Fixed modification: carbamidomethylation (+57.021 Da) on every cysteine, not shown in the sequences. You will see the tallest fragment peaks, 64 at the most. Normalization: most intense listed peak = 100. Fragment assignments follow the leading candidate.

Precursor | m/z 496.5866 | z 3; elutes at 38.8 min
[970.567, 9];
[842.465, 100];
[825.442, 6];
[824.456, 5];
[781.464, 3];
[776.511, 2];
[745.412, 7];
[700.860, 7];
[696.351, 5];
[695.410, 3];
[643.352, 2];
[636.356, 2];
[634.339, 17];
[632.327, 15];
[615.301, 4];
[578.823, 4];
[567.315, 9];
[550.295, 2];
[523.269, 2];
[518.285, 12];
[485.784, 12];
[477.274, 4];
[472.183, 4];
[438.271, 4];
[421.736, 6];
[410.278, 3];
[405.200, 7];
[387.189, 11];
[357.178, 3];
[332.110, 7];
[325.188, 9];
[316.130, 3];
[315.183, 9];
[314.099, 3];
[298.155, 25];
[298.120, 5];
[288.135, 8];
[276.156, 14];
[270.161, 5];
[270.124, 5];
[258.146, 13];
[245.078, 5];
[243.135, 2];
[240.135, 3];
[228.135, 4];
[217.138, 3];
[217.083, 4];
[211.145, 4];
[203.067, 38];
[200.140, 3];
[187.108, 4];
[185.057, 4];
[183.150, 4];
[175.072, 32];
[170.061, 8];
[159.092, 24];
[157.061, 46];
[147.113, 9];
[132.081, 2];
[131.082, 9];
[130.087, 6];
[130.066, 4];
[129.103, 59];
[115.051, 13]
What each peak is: y1 (147.113); y2 (276.156); y3 (405.200); y4 (518.285); y5 (632.327); y6 (745.412); y7 (842.465); y7++ (421.736); y8 (970.567); y8++ (485.784); y9++ (578.823); y10++ (643.352); y11++ (700.860); b2 (203.067); b3 (332.110); y1-H2O (129.103); y1-NH3 (130.087); y2-H2O (258.146); y3-H2O (387.189); y5-NH3 (615.301); y7-H2O (824.456); y7-NH3 (825.442); y8-NH3++ (477.274); y10-H2O++ (634.339); b2-H2O (185.057); b3-H2O (314.099); a2 (175.072); internal PL-CO (183.150); internal LN-CO (200.140); internal PL (211.145); internal DQ[+0.9840]-CO (217.083); internal LN (228.135); internal LE (243.135); internal DQ[+0.9840] (245.078); internal Q[+0.9840]W-CO (288.135); internal WK (315.183); internal Q[+0.9840]W (316.130); internal PLN (325.188); internal NLE (357.178); internal PLNL (438.271); internal PLNLE (567.315); imm(W) (159.092)
Top candidate: SDQ[+0.9840]WKPLNLEEK
Assignment confidence: 0.99
Formula: C66H102N16O23
Monoisotopic mass: 1486.7304 Da
Error: +5.1 ppm
Backbone bonds with an ion: 11 of 11
Protein's organism: Homo sapiens
Observed mass: 1486.738 Da
Residues the ladder does not order: none

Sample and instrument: The material is from Homo sapiens. Protease used: trypsin. Precursors were fragmented using HCD.